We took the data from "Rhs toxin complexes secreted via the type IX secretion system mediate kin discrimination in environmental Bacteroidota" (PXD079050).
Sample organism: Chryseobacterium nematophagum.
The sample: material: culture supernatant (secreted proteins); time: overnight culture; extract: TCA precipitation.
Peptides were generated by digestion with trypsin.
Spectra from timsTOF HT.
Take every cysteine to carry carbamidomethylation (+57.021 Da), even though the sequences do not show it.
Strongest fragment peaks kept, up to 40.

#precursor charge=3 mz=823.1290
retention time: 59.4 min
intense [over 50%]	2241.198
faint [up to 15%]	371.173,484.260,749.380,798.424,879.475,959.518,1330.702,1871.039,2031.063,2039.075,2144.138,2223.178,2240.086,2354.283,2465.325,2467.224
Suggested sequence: LIPLCISNIINEKPLPIYGDGK (prob. 0.90)
Mods: only the fixed ones | Molecular formula: C113H187N27O32S | Calculated mass: 2466.3556 Da | Error: +3.9 ppm | Share of listed intensity explained: 94% | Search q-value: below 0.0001 | Protein's organism: Chryseobacterium nematophagum | Residues the ladder does not order: S7-I10, N11-K13, P14-L15, P16-K22
Annotation: 2241.198 is y(20)+; 2031.063 is y(18)+; 2144.138 is y(19)+; 959.518 is y(9)+; 1871.039 is y(17)+; 879.475 is y(16)++; 749.380 is y(7)+; 2354.283 is y(21)+; 2223.178 is y(20)-H2O+; 1330.702 is y(12)+; 484.260 is IPLC internal; 371.173 is PLC internal